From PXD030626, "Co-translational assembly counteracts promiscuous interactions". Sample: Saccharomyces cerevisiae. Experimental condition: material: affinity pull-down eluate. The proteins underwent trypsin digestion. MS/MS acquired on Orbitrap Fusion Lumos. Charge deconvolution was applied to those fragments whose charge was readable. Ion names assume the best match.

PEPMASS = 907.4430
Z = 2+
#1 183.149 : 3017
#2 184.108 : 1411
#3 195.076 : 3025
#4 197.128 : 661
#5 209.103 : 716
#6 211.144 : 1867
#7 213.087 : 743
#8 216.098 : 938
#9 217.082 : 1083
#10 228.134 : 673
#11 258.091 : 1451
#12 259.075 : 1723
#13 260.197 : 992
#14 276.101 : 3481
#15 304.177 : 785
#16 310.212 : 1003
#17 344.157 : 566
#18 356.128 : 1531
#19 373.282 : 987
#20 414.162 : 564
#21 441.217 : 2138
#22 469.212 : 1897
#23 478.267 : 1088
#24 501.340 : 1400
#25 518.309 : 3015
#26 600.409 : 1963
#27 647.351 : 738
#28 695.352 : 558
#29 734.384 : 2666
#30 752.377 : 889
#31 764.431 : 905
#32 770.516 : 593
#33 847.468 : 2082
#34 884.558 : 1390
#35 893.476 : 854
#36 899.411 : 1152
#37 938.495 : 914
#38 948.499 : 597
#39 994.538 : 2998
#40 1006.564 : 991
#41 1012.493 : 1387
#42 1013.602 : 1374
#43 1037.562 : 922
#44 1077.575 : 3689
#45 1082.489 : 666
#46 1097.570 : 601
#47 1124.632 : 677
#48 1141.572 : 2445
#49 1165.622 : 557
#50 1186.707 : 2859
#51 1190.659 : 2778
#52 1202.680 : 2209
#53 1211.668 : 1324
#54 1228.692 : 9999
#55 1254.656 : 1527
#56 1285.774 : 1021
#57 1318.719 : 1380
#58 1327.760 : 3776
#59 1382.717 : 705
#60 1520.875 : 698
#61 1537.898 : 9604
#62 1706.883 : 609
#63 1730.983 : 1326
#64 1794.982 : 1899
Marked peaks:
b2	217.08
b4-H2O	414.16
y4	518.31
y5	647.35
y6	734.38
y7	847.47
y8	994.54
y9-CH4SO	1077.58
y9	1141.57
y10-CH4SO	1190.66
y10	1254.66
y11-CH4SO	1318.72
y11	1382.72
Candidate: SESQQIM[+15.9949]FLSEPFVR, 0.99
Modified residues: oxidation on M7 | Elemental formula: C80H124N20O26S | Theoretical neutral mass: 1812.8716 Da | Precursor error: -0.1 ppm | Explained intensity: 23% | Backbone bonds with an ion: 9 of 14 | Protein match: CBK1 kinase activator protein MOB2 (MOB2, P43563) | Residues: 88-102 | Precursor neutral mass: 1812.871 Da